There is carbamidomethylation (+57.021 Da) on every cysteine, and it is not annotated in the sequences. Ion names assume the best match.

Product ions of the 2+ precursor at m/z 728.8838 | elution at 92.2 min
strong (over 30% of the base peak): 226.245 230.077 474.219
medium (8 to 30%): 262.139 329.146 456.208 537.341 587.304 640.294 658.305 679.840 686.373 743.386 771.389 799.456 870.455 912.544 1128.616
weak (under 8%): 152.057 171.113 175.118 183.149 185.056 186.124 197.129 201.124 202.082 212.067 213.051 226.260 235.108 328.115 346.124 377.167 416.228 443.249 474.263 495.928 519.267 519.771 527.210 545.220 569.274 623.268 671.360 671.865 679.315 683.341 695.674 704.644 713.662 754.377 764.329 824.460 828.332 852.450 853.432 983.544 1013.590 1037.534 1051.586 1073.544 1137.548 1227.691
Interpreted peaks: 262.139 [y(2) +DK], 377.167 [y(3) +N(+0.98)], 474.219 [y(4) +P], 587.304 [y(5) +I], 686.373 [y(6) +V], 799.456 [y(7) +I], 912.544 [y(8) +L], 1013.590 [y(9) +T], 1128.616 [y(10) +D], 1227.691 [y(11) +V], 230.077 [b(2) +DN], 329.146 [b(3) +V], 545.220 [b(5) +DT], 658.305 [b(6) +L], 771.389 [b(7) +I], 870.455 [b(8) +V], 983.544 [b(9) +I], 456.208 [y(4)-H2O], 212.067 [b(2)-H2O], 213.051 [b(2)-NH3], 527.210 [b(5)-H2O], 640.294 [b(6)-H2O], 852.450 [b(8)-H2O], 853.432 [b(8)-NH3], 202.082 [a(2)], 328.115 [int PN(+0.98)D], 443.249 [int DTLI]
Candidate: DNVDTLIVIPN(+0.98)DK 0.99
Modified residues: deamidation on N11; Molecular formula: C63H105N15O24; Calculated monoisotopic mass: 1455.7457 Da; Precursor error: +5.0 ppm; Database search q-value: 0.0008; Observed mass: 1455.753 Da

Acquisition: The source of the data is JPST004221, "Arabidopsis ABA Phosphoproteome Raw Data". The sample was obtained from Arabidopsis thaliana. Sample conditions: strain: Col-0; genotype: wild type; material: shoot; treatment: abscisic acid (ABA); dose: 50 µM; time: 90 min; extract: phosphopeptide enrichment (HAMMOC). Proteins were cut into peptides with trypsin. Instrument and fragmentation method: Q Exactive, HCD.